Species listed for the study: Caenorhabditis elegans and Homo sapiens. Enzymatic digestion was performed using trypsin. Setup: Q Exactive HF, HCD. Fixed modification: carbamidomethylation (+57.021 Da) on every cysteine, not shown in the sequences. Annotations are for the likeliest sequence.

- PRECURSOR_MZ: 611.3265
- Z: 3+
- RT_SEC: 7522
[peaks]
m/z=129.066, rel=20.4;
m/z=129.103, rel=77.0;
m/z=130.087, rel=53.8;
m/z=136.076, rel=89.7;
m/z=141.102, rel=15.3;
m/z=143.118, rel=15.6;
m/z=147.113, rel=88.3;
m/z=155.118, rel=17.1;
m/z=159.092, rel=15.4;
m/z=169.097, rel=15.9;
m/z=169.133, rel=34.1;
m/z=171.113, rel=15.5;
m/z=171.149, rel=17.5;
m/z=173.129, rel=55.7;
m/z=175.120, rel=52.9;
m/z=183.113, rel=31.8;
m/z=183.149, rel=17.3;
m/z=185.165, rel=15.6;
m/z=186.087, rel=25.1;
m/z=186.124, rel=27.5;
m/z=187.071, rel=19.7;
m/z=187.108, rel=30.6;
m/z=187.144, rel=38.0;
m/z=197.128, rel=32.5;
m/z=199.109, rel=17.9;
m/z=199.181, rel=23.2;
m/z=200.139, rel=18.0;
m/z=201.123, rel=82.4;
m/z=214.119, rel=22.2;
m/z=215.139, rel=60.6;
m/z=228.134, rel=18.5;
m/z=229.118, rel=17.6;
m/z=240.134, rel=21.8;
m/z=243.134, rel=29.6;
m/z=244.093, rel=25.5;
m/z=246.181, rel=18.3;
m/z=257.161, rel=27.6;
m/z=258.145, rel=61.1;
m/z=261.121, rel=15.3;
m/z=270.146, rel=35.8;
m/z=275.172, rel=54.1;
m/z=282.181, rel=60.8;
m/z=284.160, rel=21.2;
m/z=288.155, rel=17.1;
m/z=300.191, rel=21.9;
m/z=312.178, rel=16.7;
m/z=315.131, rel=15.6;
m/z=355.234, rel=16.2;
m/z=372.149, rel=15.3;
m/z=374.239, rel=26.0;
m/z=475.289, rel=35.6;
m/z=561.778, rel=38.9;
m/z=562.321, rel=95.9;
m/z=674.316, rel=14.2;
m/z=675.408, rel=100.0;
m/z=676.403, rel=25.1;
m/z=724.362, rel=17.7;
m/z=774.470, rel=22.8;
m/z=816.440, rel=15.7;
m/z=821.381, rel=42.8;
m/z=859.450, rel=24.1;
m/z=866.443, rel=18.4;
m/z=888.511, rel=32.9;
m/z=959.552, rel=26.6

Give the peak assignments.
y1+ (147.113), y2+ (275.172), y3+ (374.239), y4+ (475.289), y5+ (562.321), y6+ (675.408), y7+ (774.470), y8+ (888.511), y9+ (959.552), b2+ (201.123), b3+ (300.191), b7+ (674.316), y1-H2O+ (129.103), y1-NH3+ (130.087), y2-H2O+ (257.161), y2-NH3+ (258.145), b2-H2O+ (183.113), b3-H2O+ (282.181), a2+ (173.129), internal SV-H2O (169.097), internal AN (186.087), internal NV-CO (186.124), internal GE (187.071), internal SV (187.108), internal VQ-CO (200.139), internal NV (214.119), internal VQ (228.134), internal GGE (244.093), internal STV-H2O (270.146), internal STV (288.155), internal GEQ (315.131), internal GGEQ (372.149)

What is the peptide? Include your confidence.
1. ISVMGGEQAANVLSTVQK - high, 99%

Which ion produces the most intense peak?
m/z: 675.408 | Ion: y6+ | Description: the last 6 residues (LSTVQK), charge 1+

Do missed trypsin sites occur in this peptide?
Zero.

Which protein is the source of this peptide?
Probable methylcrotonoyl-CoA carboxylase beta chain, mitochondrial (mccc-2, P34385, Caenorhabditis elegans), residues 515 to 532.

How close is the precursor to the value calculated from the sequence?
+3.7 ppm, based on a calculated m/z of 611.3243.